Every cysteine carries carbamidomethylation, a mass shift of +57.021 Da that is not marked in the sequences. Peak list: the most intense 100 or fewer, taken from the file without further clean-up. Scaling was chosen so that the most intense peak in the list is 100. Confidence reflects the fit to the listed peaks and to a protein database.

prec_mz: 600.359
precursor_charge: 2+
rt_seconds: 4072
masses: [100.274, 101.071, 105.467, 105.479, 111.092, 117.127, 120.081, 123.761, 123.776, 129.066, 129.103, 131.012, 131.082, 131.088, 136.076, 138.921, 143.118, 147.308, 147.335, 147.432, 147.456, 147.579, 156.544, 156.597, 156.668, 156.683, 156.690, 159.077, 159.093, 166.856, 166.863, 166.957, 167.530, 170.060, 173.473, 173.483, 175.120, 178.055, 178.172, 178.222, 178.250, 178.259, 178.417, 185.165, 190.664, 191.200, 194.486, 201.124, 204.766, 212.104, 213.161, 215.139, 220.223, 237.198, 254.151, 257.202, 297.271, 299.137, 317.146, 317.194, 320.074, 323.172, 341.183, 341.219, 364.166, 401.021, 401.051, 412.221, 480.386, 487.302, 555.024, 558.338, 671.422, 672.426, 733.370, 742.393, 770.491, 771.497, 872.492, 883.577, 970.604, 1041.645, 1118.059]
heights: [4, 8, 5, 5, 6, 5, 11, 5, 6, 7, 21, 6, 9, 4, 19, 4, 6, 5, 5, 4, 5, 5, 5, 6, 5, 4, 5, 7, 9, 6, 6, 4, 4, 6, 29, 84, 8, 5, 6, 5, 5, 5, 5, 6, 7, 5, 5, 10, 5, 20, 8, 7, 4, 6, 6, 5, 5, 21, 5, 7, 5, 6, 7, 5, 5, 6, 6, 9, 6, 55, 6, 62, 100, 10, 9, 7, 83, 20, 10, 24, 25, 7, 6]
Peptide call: ASASLVLAGLAAR
Probability correct: 0.99
Modifications: none
Elemental formula: C52H94N16O16
Calculated mass: 1198.7034 Da
Matched intensity: 53%
Cleavages seen: 9 of 12
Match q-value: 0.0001
Species: Nitratidesulfovibrio vulgaris
Observed mass: 1198.703 Da
Order taken from the database: A1-S2, G9-L10
Assignments: 175.120 y_1, 317.194 y_3, 487.302 y_5, 558.338 y_6, 671.422 y_7, 770.491 y_8, 883.577 y_9, 970.604 y_10, 1041.645 y_11, 159.077 b_2, 317.146 b_4, 212.104 b_3-H2O, 299.137 b_4-H2O, 412.221 b_5-H2O, 131.082 a_2, 101.071 AG-CO internal, 129.066 AG internal, 185.165 LV-CO internal, 201.124 SL internal, 213.161 LV internal, 341.219 VLAG internal, 672.426 y_7+i, 771.497 y_8+i

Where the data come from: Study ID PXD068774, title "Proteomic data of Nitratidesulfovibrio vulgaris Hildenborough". Species of origin: Nitratidesulfovibrio vulgaris str. Hildenborough. Cell pellets freeze-thaw lysed, deoxycholate, DTT/IAA, in-solution trypsin digestion, BSA spike, C18 ziptip desalting; nanoLC C18 120-min gradient, Orbitrap Fusion positive mode, CID MS2 in ion trap, label-free. Recorded for this sample: strain: Hildenborough DSM 644; material: whole cell pellet; treatment: no sulfamethoxazole; dose: 0 µM; medium: hydrogen, acetate, sulfate; time: day 31, late stationary phase; extract: tryptic digest of crude extract. The proteins were cleaved with trypsin. Instrument: Orbitrap Fusion (fragmentation by HCD).